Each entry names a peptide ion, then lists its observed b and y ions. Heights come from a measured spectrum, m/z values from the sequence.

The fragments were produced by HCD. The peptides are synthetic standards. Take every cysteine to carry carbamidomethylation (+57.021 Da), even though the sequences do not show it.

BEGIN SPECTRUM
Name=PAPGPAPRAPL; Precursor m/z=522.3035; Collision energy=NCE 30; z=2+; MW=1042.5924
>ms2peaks
946.547 | 10 <y10>
875.510 | 150 <y9>
778.457 | 110 <y8>
721.436 | 90 <y7>
624.383 | 20 <y6>
553.346 | 100 <y5>
473.777 | 70 <y10²⁺>
438.259 | 1000 <y9²⁺>
389.732 | 50 <y8²⁺>
361.221 | 200 <y7²⁺>
323.171 | 60 <b4>
229.155 | 20 <y2>
169.097 | 100 <b2>
END SPECTRUM

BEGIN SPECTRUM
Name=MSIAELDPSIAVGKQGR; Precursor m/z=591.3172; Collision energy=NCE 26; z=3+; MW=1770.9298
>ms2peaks
1127.617 | 40 <y11>
1012.590 | 140 <y10>
915.537 | 10 <y9>
820.952 | 260 <y16²⁺>
777.436 | 210 <y15²⁺>
720.894 | 1000 <y14²⁺>
715.421 | 100 <y7>
685.375 | 560 <y13²⁺>
644.384 | 30 <y6>
620.854 | 320 <y12²⁺>
564.312 | 190 <y11²⁺>
545.315 | 70 <y5>
532.244 | 10 <b5>
506.799 | 520 <y10²⁺>
403.201 | 50 <b4>
360.199 | 10 <y3>
332.164 | 80 <b3>
219.080 | 160 <b2>
END SPECTRUM

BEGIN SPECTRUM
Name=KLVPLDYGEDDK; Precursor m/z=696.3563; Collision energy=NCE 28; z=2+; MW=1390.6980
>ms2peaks
1263.610 | 80 <y11>
1245.600 | 30 <b11>
1150.526 | 200 <y10>
1130.573 | 60 <b10>
1051.458 | 1000 <y9>
1015.546 | 10 <b9>
954.405 | 40 <y8>
841.321 | 60 <y7>
726.294 | 160 <y6>
666.419 | 50 <b6>
575.767 | 90 <y10²⁺>
563.231 | 40 <y5>
526.233 | 80 <y9²⁺>
377.167 | 30 <y3>
341.255 | 440 <b3>
262.140 | 100 <y2>
242.186 | 70 <b2>
147.113 | 30 <y1>
END SPECTRUM